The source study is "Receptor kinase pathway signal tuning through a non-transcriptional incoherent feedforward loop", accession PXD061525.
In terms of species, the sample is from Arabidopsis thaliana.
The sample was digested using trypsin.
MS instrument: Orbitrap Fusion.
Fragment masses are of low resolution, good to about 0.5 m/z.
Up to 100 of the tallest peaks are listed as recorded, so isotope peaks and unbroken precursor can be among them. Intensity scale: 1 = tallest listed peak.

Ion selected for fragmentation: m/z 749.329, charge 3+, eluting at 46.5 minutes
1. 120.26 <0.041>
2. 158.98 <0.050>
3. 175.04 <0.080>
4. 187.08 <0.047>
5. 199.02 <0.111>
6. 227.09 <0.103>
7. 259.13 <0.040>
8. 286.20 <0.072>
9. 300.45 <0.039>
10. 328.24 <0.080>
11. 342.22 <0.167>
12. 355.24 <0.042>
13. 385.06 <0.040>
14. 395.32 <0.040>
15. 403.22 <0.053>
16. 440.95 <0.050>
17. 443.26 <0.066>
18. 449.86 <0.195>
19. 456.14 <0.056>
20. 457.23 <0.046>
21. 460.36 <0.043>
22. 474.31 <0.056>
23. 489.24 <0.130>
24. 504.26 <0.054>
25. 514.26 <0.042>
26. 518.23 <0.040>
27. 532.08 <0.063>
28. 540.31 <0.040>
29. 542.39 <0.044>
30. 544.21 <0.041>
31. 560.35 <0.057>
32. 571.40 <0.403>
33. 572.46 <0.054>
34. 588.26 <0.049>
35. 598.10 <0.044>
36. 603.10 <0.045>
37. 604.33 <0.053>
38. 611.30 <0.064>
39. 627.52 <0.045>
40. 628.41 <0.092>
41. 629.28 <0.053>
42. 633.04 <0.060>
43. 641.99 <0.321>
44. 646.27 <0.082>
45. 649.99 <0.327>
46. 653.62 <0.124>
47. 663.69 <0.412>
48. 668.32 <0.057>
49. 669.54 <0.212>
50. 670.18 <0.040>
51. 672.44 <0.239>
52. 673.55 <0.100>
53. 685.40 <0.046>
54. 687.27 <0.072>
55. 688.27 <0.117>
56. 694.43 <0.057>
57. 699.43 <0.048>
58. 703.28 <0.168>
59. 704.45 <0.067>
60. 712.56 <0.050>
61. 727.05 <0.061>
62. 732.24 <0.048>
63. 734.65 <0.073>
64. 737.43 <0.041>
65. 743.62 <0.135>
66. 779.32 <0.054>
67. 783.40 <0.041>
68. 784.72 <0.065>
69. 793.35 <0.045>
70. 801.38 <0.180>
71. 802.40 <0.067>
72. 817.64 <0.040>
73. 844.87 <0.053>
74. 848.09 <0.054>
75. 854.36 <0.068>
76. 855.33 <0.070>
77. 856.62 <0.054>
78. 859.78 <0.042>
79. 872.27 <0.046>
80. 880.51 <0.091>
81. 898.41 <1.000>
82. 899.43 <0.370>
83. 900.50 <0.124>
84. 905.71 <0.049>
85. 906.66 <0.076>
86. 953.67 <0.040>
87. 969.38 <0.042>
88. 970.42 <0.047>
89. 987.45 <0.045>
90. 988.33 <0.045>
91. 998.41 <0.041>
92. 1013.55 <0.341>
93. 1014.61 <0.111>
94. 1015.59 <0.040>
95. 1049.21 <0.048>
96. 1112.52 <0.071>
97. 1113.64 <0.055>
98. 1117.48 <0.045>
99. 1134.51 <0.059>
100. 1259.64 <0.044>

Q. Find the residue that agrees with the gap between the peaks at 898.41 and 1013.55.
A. Gap 115.14: aspartate (D), residue mass 115.03.

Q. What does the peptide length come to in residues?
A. It contains 20 residues.

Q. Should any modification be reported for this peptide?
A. None to report.

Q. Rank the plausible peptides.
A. DASEENPEDFVDPETPLGER (almost certain, 99%)

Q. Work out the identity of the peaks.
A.
m/z 898.41: y8
m/z 571.40: y5
m/z 899.43: y8 M+1
m/z 1013.55: y9
m/z 672.44: y6
m/z 449.86: y8²⁺
m/z 688.27: y12²⁺
m/z 1014.61: y9 M+1
m/z 673.55: y6 M+1
m/z 880.51: y8-H2O
m/z 646.27: b6
m/z 1112.52: y10
m/z 855.33: b8-NH3
m/z 854.36: b8-H2O
m/z 1134.51: b10
m/z 474.31: y4
m/z 1113.64: y10 M+1
m/z 572.46: y5 M+1
m/z 403.22: b4
m/z 970.42: b9-NH3
m/z 187.08: b2
m/z 987.45: b9
m/z 1259.64: y11
m/z 969.38: b9-H2O
m/z 514.26: b5-H2O

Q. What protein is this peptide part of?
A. Valine--tRNA ligase, mitochondrial 1 (TWN2, P93736), residues 110 to 129; the same sequence is also encoded elsewhere (other genes: 4).